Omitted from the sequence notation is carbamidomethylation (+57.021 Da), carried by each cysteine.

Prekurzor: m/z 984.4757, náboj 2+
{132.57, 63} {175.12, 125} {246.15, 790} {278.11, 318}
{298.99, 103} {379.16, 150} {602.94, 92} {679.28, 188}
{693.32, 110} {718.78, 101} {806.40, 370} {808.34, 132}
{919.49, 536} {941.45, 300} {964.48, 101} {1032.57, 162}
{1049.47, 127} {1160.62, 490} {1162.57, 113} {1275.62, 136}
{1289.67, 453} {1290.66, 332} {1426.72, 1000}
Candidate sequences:
1. YNTYHEQLLLTGSSDAR	0.99
Theoretical neutral mass: 1966.9385 Da
Explained intensity: 83%
Bond coverage: 11 of 16
Assignments:
y13	1426.72
y2	246.15
y9	919.49
y11	1160.62
y12	1289.67
y8	806.40
b2	278.11
b5	679.28
y10	1032.57
b3	379.16
b10	1275.62
b6	808.34
b8	1049.47
y1	175.12
b9	1162.57
y7	693.32

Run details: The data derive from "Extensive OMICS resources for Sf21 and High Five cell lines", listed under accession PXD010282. The study's record names Spodoptera frugiperda and Trichoplusia ni. Recorded for this sample: strain: High Five; material: cells; extract: tryptic peptides, high pH reversed-phase prefractionated; method: MaxQuant Andromeda peak list, HCD FTMS. Digestion enzyme: trypsin. Fragment m/z values are singly charged equivalents where a charge could be assigned, and as recorded otherwise.